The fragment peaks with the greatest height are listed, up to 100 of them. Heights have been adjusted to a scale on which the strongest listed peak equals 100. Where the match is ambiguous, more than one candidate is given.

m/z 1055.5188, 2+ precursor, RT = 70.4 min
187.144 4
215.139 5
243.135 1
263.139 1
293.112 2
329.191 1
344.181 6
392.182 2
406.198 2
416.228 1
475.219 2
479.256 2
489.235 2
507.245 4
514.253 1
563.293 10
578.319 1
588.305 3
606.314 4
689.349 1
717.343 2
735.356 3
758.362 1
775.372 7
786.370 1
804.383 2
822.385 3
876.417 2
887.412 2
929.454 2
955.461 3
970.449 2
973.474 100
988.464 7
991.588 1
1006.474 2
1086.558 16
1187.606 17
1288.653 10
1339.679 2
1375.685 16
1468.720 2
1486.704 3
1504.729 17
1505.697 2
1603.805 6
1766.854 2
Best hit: TLEYVESTTIPTPDFSGPR
Est. probability: 99%
Lower-ranked matches: none found
Formula: C94H144N22O33
Calculated monoisotopic mass: 2109.0266 Da
Mass error: -1.7 ppm
Cleavages seen: 14 of 18
From protein: Uncharacterized protein (SMACR_00848, A0A8S9A496)
Observed mass: 2109.023 Da
Order not fixed by the main ion series: T1-L2, P13-D14, G17-R19
Labelled peaks: a2 at 187.14, b2 at 215.14, internal-LE at 243.14, internal-YV at 263.14, internal-EY at 293.11, y3 at 329.19, b3 at 344.18, internal-EYV at 392.18, internal-LEY at 406.20, y4 at 416.23, b4-H2O at 489.24, b4 at 507.25, y5 at 563.29, a5 at 578.32, b5-H2O at 588.31, b5 at 606.31, b6-H2O at 717.34, b6 at 735.36, y7 at 775.37, b7-H2O at 804.38, b7 at 822.39, y8 at 876.42, y9-H2O at 955.46, y9 at 973.47, b9-H2O at 1006.47, y10 at 1086.56, y11 at 1187.61, y12 at 1288.65, y13 at 1375.69, y14-H2O at 1486.70, y14 at 1504.73, y15 at 1603.81, y16 at 1766.85

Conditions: Material from Sordaria macrospora was analysed. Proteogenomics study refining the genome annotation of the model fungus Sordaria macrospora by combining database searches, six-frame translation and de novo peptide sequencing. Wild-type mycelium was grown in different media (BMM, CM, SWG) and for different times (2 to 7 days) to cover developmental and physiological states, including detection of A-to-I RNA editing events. Recorded for this sample: strain: R19027 (wild type); genotype: wild type; genome: PRJNA391581; material: mycelium; time: 7 days; medium: BMM liquid medium; method: trypsin digestion, pH 8. Cleavage enzyme: trypsin.